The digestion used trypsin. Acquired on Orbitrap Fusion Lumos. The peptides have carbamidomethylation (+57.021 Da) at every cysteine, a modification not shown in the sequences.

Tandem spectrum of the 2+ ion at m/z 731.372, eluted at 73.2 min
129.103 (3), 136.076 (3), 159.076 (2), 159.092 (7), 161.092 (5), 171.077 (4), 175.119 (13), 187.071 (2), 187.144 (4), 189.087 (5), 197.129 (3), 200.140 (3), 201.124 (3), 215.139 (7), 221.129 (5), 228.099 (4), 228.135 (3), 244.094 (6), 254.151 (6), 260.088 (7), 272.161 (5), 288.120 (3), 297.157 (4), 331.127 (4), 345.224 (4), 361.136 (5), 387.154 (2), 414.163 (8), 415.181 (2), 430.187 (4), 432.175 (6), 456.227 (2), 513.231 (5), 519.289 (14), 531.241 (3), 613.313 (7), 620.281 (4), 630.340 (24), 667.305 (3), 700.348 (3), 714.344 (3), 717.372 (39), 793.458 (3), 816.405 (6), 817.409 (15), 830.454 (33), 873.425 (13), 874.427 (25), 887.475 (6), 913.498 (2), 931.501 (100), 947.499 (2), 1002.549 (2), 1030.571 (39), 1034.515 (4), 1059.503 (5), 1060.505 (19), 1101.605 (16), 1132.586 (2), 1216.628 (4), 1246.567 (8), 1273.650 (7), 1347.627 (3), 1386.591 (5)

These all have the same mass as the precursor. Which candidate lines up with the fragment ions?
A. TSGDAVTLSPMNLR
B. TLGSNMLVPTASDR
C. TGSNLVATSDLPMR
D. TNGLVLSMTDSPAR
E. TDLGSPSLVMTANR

A fits best. b and y ions matched to peaks: 14 for A, 5 for B, 3 for C, 1 for D and 2 for E.

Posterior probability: 99%
Matched peaks: y1 (175.119), y5 (630.340), y6 (717.372), y7 (830.454), y8 (931.501), y9 (1030.571), y10 (1101.605), y11 (1216.628), y12 (1273.650), b2 (189.087), b4 (361.136), b5 (432.175), b6 (531.241), b11 (1060.505), y5-NH3 (613.313), y6-NH3 (700.348), y8-H2O (913.498), b2-H2O (171.077), b3-H2O (228.099), b5-H2O (414.163), b6-H2O (513.231), a2 (161.092), internal-DA-CO (159.076), internal-DA (187.071), internal-TL-CO (187.144), internal-TL-H2O (197.129), internal-NL-CO (200.140), internal-VT (201.124), internal-TL (215.139), internal-NL (228.135), internal-GDA (244.094), internal-AVT-H2O (254.151), internal-SGD (260.088), internal-AVT (272.161), internal-SGDA (331.127), internal-PMNL (456.227)